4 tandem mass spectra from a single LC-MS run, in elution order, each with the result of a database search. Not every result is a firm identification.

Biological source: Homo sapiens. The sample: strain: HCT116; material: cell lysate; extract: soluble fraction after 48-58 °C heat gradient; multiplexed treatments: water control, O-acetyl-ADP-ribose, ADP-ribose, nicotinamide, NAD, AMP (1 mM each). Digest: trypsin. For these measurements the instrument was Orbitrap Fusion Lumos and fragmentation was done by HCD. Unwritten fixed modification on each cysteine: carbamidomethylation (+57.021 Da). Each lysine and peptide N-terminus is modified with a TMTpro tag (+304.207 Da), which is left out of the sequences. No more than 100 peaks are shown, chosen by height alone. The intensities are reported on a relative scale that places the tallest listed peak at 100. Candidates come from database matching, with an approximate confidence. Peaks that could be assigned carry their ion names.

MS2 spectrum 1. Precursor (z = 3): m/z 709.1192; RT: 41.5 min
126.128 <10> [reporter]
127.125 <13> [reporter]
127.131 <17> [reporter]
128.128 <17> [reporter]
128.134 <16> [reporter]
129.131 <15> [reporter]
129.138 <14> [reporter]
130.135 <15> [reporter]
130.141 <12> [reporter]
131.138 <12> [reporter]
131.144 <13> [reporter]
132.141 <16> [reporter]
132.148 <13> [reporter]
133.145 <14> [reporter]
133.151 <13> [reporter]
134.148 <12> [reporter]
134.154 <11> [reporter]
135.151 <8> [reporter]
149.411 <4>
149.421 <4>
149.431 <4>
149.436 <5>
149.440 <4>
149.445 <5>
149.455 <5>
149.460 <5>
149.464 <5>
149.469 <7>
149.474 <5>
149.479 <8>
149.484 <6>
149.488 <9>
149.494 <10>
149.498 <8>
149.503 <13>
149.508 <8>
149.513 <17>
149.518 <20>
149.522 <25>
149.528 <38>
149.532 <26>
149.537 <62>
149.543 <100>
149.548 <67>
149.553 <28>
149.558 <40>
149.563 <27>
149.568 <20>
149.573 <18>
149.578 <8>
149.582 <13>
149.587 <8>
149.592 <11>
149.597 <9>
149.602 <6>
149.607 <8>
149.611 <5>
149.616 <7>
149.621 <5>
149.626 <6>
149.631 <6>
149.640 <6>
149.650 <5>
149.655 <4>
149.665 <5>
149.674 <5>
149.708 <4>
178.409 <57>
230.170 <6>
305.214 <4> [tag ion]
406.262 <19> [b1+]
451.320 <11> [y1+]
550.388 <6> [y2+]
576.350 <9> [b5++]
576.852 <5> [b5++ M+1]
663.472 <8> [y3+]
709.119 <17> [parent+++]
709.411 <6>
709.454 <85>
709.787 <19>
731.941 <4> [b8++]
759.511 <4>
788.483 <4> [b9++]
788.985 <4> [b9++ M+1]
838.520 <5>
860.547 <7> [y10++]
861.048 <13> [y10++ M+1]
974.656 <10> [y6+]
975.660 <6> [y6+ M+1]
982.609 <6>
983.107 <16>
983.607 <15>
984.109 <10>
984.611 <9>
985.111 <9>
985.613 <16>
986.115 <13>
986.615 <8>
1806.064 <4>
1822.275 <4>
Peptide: TPESKPTILVK (high, 90%)
Precursor mass error: +0.8 ppm; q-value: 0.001; Observed mass: 2124.336 Da; Residues the ladder does not order: P2-K5, P6-I8

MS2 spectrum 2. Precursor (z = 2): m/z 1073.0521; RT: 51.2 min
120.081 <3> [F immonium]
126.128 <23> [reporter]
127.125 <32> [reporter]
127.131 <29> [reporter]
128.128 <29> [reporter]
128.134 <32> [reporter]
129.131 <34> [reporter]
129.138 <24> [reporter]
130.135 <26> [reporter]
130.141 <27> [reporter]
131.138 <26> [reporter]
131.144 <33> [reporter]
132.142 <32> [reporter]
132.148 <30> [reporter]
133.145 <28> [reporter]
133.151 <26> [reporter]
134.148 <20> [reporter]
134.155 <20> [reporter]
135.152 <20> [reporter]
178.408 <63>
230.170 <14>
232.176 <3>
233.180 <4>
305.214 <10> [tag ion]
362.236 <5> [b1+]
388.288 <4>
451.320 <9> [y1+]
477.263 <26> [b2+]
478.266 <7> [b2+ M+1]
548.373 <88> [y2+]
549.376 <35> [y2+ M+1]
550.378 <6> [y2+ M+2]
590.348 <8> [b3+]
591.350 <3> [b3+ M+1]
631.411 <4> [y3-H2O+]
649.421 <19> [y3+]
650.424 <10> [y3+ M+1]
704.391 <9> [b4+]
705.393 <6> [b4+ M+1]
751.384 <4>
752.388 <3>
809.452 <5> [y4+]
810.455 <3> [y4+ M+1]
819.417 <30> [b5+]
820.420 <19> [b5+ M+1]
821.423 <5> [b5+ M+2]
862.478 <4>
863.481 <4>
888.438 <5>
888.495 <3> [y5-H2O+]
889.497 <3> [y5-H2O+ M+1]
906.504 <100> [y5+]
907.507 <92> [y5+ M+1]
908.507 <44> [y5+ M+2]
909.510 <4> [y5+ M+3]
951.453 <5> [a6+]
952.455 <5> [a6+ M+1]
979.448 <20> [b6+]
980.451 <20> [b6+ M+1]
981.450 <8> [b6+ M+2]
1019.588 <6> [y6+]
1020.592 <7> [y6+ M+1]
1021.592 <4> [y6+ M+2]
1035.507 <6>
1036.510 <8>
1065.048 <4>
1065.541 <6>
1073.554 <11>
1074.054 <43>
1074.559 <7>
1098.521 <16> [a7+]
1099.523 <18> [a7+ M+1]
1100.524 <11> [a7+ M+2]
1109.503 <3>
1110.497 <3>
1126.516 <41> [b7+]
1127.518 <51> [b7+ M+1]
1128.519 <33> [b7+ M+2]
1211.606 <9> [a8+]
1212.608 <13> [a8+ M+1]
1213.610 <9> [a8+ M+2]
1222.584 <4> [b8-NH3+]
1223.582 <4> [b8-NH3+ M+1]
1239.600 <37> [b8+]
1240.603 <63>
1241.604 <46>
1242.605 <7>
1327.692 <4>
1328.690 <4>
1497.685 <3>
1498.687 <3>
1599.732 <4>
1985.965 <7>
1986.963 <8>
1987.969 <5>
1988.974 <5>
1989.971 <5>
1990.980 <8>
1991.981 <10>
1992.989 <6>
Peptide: GDLNDCFIPCTPK (very high, 99%)
Precursor mass error: +0.2 ppm; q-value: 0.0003; Observed mass: 2144.090 Da; Residues the ladder does not order: none

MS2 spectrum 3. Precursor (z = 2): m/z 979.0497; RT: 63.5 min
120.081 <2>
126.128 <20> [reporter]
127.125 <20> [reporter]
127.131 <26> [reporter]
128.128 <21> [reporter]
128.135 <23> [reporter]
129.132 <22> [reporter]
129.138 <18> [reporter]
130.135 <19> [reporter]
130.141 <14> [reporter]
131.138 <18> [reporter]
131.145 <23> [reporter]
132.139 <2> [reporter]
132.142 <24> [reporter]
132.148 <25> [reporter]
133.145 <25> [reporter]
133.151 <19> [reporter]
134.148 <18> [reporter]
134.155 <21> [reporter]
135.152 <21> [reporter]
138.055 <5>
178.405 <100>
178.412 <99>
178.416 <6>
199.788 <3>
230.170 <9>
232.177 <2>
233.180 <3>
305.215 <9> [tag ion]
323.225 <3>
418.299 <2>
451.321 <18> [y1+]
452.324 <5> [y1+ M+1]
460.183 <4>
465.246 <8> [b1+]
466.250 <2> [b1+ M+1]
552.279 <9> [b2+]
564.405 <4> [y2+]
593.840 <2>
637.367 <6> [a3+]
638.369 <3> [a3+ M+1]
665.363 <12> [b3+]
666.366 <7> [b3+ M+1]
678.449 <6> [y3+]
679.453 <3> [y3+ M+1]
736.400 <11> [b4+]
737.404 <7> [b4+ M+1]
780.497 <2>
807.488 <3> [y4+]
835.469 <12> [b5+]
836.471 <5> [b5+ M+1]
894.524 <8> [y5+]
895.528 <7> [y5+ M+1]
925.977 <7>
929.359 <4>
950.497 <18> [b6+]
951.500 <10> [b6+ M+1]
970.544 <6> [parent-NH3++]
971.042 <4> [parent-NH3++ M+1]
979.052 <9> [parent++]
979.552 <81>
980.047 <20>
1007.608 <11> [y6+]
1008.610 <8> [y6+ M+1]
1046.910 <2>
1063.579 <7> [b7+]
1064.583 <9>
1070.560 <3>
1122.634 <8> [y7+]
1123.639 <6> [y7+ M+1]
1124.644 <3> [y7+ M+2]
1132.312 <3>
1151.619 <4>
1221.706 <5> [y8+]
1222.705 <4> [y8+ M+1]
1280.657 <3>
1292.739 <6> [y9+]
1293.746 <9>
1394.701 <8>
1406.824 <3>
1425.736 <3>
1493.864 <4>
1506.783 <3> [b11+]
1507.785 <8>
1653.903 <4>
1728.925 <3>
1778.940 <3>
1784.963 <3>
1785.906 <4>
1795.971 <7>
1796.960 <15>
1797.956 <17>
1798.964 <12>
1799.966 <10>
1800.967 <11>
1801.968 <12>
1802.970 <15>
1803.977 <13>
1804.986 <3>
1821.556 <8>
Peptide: CSIAVDISENLK (very high, 99%)
Precursor mass error: +0.1 ppm; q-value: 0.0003; Observed mass: 1956.085 Da; Residues the ladder does not order: none

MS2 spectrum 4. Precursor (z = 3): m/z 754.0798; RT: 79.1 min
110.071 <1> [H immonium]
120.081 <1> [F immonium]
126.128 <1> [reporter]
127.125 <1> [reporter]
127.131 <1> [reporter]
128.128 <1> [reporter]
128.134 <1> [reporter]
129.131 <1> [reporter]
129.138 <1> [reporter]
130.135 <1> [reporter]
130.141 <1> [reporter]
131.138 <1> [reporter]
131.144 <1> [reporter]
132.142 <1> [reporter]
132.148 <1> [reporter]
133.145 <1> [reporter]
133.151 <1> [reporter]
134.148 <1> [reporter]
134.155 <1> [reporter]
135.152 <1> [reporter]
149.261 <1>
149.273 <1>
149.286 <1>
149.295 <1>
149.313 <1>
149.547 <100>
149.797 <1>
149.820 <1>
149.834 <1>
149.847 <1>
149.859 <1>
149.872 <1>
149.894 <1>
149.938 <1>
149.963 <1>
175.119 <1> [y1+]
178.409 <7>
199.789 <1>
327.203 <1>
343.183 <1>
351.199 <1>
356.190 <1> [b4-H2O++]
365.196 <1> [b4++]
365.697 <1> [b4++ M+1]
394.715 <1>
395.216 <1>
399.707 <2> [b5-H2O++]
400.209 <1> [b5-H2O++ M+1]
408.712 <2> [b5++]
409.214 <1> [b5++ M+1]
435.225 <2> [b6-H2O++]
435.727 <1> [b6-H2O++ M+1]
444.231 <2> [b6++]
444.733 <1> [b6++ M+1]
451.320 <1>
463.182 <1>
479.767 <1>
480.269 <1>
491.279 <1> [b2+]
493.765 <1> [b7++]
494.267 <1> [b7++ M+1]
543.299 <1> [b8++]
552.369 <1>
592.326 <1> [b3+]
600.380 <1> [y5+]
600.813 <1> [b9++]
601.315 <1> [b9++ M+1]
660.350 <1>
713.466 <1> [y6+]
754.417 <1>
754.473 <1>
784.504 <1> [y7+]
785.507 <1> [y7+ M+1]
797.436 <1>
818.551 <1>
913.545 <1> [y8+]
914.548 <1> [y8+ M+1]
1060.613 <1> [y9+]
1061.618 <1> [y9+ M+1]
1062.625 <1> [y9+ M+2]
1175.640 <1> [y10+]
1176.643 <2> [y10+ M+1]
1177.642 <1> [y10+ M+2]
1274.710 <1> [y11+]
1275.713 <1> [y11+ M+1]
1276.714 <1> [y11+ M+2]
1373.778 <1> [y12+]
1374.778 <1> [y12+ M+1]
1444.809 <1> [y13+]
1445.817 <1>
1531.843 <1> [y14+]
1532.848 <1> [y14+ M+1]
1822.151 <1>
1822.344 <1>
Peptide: GETHSAVVDFEALNVIVR (low, 60%)
Observed mass: 2259.218 Da